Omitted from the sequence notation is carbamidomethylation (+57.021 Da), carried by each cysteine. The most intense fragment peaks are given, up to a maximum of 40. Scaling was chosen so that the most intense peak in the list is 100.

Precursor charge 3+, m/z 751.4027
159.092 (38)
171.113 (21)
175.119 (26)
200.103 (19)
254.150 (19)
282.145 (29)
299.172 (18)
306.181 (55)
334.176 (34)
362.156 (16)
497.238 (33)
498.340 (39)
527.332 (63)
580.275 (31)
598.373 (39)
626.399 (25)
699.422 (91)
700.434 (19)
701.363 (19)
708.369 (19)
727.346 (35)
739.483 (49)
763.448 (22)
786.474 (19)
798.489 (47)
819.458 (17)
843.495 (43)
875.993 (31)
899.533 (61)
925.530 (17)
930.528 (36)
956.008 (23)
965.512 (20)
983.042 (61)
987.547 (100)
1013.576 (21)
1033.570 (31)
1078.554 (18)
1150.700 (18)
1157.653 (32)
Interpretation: WTDVIDRTDPNSILQPLLR (prob. 90%)
Molecular formula: C100H162N28O31
Monoisotopic mass: 2251.1961 Da
Precursor mass error: -4.4 ppm
Share of listed intensity explained: 26%
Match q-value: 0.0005
Order not fixed by the main ion series: D6-D9, P10-I13, P16-L18
Fragment assignments: 983.042 (y(17)++); 739.483 (y(6)); 498.340 (y(4)); 159.092 (imm(W)); 1033.570 (y(18)++); 875.993 (y(15)++); 175.119 (y(1)); 626.399 (y(5)); 1150.700 (y(10)); 819.458 (y(14)++); 925.530 (y(16)++)

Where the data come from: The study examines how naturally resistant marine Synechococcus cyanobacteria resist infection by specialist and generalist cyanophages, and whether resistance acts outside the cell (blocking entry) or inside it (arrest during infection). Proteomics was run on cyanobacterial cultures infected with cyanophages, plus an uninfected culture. Protease for the digest: trypsin. The instrument was Q Exactive, and the fragmentation method was HCD.